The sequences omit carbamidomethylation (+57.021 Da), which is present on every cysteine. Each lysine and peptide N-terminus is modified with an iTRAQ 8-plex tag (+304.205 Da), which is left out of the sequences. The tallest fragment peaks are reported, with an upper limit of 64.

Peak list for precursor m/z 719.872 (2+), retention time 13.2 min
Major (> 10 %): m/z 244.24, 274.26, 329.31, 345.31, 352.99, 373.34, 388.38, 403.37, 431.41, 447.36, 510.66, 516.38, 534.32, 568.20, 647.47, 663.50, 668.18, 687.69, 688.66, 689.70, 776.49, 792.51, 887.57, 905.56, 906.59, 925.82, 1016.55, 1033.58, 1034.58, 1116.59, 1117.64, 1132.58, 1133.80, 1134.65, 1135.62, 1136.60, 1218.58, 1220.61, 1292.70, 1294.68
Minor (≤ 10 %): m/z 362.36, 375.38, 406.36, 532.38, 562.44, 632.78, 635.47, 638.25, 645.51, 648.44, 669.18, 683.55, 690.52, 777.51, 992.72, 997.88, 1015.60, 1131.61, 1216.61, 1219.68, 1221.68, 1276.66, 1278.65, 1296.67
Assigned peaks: 447.36 is y4+; 647.47 is y6+; 776.49 is y7+; 905.56 is y8+; 1033.58 is y9+; 406.36 is b1+; 663.50 is b3+; 792.51 is b4+; 992.72 is b6+; 244.24 is y2-H2O+; 1015.60 is y9-H2O+; 1016.55 is y9-NH3+; 645.51 is b3-H2O+; 887.57 is b5-H2O+; 635.47 is a3+; 516.38 is b2-H2O+ or y5-H2O+; 534.32 is y5+ or b2+; 648.44 is y6+ 13C; 777.51 is y7+ 13C; 906.59 is y8+ 13C; 1034.58 is y9+ 13C
ID: TQEELSGQSR
Estimated probability: 99%
Not ruled out: none in contention
Modified residues: only the fixed ones
Elemental formula: C51[13C]7H99N18[15N]O23
Calculated mass: 1437.7366 Da
Bond coverage: 5 of 9
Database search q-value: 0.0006
Source protein: Unconventional myosin-XIX (Myo19, D3Z8I9)
Neutral mass: 1437.729 Da

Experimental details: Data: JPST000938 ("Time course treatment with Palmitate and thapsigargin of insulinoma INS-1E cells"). Sample from Rattus rattus. Proteolytic enzyme: trypsin. Instrument and fragmentation method: LTQ Orbitrap Velos, CID. Fragments were measured at unit resolution, so match them within 0.5 m/z.